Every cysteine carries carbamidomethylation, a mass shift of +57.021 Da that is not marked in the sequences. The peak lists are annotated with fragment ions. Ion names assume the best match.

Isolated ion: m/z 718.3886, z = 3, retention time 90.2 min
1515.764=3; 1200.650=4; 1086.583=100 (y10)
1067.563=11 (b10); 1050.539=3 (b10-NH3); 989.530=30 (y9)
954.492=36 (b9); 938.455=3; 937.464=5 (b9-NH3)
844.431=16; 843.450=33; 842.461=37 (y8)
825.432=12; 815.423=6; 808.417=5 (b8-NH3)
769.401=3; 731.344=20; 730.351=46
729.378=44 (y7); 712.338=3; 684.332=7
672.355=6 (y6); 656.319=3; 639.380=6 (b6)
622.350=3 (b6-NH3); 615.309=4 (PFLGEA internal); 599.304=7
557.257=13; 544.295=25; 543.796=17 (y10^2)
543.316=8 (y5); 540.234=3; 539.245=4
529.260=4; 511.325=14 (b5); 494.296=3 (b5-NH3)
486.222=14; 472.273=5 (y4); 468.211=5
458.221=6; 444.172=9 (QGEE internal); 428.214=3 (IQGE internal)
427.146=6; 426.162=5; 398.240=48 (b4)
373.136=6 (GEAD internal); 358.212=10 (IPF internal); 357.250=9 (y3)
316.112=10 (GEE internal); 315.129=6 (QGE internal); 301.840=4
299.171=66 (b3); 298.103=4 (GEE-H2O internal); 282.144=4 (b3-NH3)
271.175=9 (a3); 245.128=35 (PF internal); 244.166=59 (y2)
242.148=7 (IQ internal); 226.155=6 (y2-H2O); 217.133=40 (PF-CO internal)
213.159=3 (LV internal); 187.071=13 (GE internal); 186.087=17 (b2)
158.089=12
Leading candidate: NALVIQGEEIPFLGEADIPK (confidence 0.99)
Modifications: none
Formula: C98H157N23O31
Calculated monoisotopic mass: 2152.1416 Da
Precursor mass error: +1.1 ppm
Share of listed intensity explained: 73%
Cleavages seen: 15 of 19
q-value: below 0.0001
From protein: DNA damage-inducible protein 1 (SMACR_01698, A0A8S8ZYK0)
Location: 309-328

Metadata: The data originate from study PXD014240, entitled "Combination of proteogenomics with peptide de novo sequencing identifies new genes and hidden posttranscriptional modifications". Taxonomy: Sordaria macrospora. Experimental condition: strain: R19027 (wild type); genotype: wild type; genome: PRJNA391581; material: mycelium; time: 7 days; medium: BMM liquid medium; method: trypsin digestion, pH 8. Digestion was done with trypsin.